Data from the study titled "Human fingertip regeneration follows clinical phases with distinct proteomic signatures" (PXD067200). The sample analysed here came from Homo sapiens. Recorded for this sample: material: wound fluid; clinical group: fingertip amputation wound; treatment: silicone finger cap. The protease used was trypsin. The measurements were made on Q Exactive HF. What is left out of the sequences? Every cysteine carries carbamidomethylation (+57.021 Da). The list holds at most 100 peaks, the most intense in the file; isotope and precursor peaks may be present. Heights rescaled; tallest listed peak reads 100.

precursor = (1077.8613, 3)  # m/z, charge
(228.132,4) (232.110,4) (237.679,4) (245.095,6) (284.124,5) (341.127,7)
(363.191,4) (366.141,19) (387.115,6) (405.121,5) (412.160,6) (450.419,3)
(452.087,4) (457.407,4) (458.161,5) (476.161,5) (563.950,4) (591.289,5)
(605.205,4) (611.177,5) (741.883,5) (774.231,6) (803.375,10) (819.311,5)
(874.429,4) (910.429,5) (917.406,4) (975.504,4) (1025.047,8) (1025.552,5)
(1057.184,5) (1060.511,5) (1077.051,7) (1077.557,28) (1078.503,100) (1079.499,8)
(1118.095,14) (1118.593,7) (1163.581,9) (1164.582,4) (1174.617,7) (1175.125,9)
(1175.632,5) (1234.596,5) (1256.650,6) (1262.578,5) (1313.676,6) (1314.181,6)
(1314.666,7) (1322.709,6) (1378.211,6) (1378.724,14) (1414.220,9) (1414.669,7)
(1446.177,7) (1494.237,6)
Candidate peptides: unidentified
Measured neutral mass: 3230.562 Da